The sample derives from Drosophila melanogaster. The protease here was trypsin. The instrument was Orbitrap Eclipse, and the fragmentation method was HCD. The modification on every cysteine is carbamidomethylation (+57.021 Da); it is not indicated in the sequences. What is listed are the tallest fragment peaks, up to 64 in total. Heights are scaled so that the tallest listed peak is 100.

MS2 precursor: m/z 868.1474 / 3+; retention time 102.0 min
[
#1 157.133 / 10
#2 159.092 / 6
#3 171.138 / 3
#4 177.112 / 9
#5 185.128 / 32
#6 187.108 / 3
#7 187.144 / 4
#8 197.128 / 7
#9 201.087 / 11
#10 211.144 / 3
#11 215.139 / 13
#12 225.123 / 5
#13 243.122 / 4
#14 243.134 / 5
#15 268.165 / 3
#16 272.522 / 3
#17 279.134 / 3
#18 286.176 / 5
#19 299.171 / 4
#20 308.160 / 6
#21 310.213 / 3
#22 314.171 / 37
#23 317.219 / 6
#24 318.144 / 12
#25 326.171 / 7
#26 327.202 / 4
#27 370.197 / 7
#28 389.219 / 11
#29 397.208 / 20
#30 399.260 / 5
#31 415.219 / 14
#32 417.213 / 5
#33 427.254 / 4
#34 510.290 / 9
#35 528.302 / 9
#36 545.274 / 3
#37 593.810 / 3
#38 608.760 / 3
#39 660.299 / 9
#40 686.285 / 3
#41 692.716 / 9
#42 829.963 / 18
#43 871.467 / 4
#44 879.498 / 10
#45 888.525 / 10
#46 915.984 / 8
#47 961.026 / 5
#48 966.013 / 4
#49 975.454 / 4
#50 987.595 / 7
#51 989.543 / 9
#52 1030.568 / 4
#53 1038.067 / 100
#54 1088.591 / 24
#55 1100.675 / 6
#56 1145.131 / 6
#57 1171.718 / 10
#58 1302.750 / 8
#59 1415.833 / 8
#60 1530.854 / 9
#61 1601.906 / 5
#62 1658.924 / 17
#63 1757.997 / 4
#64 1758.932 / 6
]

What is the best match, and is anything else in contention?
IAELTPGYVGADLMALVSRAASVAVK
Confidence in the match: 99%
Alternative assignments: nothing close

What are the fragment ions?
a2 at 157.133 | b2 at 185.128 | VS internal at 187.108 | LT-CO internal at 187.144 | LT-H2O internal at 197.128 | AE internal at 201.087 | LT internal at 215.139 | EL-H2O internal at 225.123 | EL internal at 243.134 | a3 at 286.176 | b3 at 314.171 | y3 at 317.219 | PGY internal at 318.144 | y4-NH3 at 399.260 | AELT internal at 415.219 | PGYV internal at 417.213 | b4 at 427.254 | b5-H2O at 510.290 | b5 at 528.302 | PGYVGA internal at 545.274 | y17^2 at 829.963 | y18^2 at 879.498 | y9 at 888.525 | y19^2 at 961.026 | y10 at 987.595 | y20^2 at 989.543 | y21^2 at 1038.067 | y22^2 at 1088.591 | y11 at 1100.675 | y23^2 at 1145.131 | y12 at 1171.718 | y13 at 1302.750 | y14 at 1415.833 | y15 at 1530.854 | y16 at 1601.906 | y17 at 1658.924 | y18 at 1757.997

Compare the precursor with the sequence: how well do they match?
Against the calculated m/z of 868.1473, the error is +0.1 ppm.

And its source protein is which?
Smallminded, isoform A (smid, Q9VS62), residues 448 to 473.

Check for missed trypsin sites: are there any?
Missed cleavages: 1; C-terminal to R19.